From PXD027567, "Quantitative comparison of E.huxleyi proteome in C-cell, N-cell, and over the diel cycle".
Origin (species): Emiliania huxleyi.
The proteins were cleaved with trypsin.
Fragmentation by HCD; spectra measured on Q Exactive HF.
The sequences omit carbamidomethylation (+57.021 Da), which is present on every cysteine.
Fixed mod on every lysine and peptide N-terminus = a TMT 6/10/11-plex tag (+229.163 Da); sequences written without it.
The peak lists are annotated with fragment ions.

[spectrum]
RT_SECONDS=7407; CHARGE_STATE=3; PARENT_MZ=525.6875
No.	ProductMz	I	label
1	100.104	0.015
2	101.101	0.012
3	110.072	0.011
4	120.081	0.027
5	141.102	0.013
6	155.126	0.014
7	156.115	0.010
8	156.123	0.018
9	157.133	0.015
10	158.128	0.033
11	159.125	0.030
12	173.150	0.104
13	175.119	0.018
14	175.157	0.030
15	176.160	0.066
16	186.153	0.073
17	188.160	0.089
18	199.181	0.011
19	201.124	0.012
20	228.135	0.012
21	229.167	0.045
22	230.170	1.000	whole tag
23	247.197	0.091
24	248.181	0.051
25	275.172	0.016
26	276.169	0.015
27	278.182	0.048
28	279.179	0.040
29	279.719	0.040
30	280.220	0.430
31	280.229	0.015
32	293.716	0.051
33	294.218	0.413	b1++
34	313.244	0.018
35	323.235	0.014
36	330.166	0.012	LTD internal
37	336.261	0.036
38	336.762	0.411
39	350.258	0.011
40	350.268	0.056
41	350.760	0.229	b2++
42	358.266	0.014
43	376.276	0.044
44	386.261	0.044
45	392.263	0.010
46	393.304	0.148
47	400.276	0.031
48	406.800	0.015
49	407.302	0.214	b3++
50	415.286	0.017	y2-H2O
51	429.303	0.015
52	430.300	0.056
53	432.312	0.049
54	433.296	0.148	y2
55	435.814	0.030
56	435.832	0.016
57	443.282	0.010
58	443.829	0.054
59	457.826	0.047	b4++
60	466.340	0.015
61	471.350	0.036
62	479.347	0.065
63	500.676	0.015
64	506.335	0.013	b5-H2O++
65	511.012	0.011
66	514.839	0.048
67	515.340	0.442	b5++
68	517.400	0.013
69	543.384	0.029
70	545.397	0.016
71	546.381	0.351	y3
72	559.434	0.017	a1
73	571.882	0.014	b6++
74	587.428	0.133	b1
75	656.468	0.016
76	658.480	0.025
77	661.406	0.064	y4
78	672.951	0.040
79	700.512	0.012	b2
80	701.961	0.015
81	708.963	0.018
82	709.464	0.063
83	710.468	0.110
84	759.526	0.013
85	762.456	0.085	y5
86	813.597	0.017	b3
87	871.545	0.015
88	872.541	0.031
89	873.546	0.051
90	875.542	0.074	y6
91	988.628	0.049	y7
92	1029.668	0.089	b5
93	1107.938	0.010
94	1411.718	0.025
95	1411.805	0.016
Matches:
- KILTDLKG: 0.99
Modified residues: only the fixed ones | Calculated monoisotopic mass: 1574.0376 Da | Bond coverage: 6 of 7 | Protein match: ATP synthase subunit alpha, chloroplastic (atpA, Q4G397) | Location: 492-499 | Organism: Emiliania huxleyi | Measured neutral mass: 1574.041 Da | Order not shown by the fragments: K7-G8